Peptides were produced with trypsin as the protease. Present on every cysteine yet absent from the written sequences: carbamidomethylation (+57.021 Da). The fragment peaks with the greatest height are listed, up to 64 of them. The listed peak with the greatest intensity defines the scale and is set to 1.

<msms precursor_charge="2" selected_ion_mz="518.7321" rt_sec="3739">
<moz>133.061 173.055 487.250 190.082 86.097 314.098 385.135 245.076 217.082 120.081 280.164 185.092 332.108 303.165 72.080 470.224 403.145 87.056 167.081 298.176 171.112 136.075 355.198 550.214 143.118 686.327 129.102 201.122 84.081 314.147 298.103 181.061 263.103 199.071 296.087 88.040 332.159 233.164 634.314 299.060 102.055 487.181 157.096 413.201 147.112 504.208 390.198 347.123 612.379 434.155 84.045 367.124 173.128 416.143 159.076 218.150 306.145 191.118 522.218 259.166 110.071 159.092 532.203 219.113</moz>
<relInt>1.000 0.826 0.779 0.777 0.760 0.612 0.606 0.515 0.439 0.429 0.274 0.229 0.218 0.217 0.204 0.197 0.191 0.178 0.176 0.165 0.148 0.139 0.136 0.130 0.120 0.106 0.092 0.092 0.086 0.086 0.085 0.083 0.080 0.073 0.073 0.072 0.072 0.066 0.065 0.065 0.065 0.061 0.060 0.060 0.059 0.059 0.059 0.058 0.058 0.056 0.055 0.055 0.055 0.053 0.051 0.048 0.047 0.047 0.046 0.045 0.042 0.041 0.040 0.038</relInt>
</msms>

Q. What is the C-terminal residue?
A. Asparagine, symbol N.

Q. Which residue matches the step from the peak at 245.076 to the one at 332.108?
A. The peaks are 87.032 apart, matching serine (S) with residue mass 87.032.

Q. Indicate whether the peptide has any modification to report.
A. Modifications to report: none.

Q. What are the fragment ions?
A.
  133.061 y1 +N
  190.082 y2 +G
  303.165 y3 +L
  390.198 y4 +S
  487.250 y5 +P
  634.314 y6 +F
  245.076 b2 +DE
  332.108 b3 +S
  403.145 b4 +A
  550.214 b5 +F
  173.055 y2-NH3
  470.224 y5-NH3
  314.098 b3-H2O
  385.135 b4-H2O
  532.203 b5-H2O
  88.040 a1
  217.082 a2
  522.218 a5
  143.118 int LG-CO
  157.096 int PS-CO
  159.076 int SA
  167.081 int PS-H2O
  171.112 int LG
  173.128 int SL-CO
  185.092 int PS
  191.118 int AF-CO
  201.122 int SL
  219.113 int AF
  280.164 int PSL-H2O
  298.176 int PSL
  306.145 int SAF
  314.147 int FPS-H2O
  332.159 int FPS
  355.198 int PSLG
  84.045 imm(E-H2O)
  86.097 imm(L/I)
  87.056 imm(N)
  102.055 imm(E)
  120.081 imm(F)

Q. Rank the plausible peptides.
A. DESAFPSLGN (very strong, 99%)

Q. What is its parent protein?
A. Hyaluronan/mRNA-binding protein domain-containing protein (SMACR_05296, A0A8S8ZNC7), residues 311 to 320.

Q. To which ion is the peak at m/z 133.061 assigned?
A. m/z 133.061 represents y1, namely the last residue (N), charge 1+.

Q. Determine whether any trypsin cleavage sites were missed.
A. No missed sites.